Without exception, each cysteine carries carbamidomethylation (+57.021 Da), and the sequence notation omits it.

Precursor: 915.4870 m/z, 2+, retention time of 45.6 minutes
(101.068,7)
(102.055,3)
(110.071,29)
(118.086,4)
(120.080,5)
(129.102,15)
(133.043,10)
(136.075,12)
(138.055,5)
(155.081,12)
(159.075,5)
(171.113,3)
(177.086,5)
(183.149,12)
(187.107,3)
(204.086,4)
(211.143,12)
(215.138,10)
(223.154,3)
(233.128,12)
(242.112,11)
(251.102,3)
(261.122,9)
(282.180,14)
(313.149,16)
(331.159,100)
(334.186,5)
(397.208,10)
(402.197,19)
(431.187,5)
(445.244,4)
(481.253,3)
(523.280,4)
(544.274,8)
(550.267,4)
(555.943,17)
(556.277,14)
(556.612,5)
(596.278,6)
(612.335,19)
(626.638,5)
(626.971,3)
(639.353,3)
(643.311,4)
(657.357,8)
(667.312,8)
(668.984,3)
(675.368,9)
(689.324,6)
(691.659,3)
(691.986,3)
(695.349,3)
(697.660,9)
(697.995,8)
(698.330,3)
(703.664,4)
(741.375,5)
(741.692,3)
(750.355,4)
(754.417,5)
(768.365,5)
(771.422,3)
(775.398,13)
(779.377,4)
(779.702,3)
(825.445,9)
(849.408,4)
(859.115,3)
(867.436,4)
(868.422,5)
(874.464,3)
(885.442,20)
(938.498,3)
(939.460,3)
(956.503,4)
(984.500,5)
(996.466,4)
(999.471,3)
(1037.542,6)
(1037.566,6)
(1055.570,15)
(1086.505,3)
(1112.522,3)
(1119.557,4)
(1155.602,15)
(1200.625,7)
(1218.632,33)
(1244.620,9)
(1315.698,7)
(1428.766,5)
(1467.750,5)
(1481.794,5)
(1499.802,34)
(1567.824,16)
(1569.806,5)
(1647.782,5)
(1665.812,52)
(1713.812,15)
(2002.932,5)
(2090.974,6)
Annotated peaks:
  331.159 y4+
  1499.802 b15+
  1218.632 b12+
  402.197 y5+
  612.335 y7+
  313.149 y4-H2O+
  1155.602 y12+
  1055.570 b11+
  282.180 PLA internal
  775.398 y8+
  136.075 immonium Y
  242.112 PGS internal
  397.208 TTPP internal
  675.368 b7+
  544.274 PPSVY internal
  657.357 b7-H2O+
  1200.625 b12-H2O+
  1037.566 b11-H2O+
  1428.766 b14+
  1481.794 b15-H2O+
  159.075 y2-H2O+
  177.086 y2+
  956.503 b10+
  445.244 YPLA internal
  187.107 b2+
  874.464 y9+
  938.498 b10-H2O+
Interpretation: VSSAKTTPPSVYPLAPGSA - 99%
Modifications: none
Elemental formula: C82H132N20O27
Calculated monoisotopic mass: 1828.9571 Da
Error: +1.3 ppm
Backbone bonds with an ion: 8 of 18
Stretches of unproven order: V1-S2, S3-T7, P8-S10, P13-L14, P16-G17, S18-A19

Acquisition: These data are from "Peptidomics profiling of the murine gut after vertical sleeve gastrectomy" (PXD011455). Derived from Mus musculus. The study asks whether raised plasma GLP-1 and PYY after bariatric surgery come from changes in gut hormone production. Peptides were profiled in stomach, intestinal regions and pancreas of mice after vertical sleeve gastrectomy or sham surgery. Sample conditions: extract: 80% acetonitrile supernatant, HLB solid phase extraction, reduced and alkylated peptides. No protease was added before measurement. Instrument used: Q Exactive.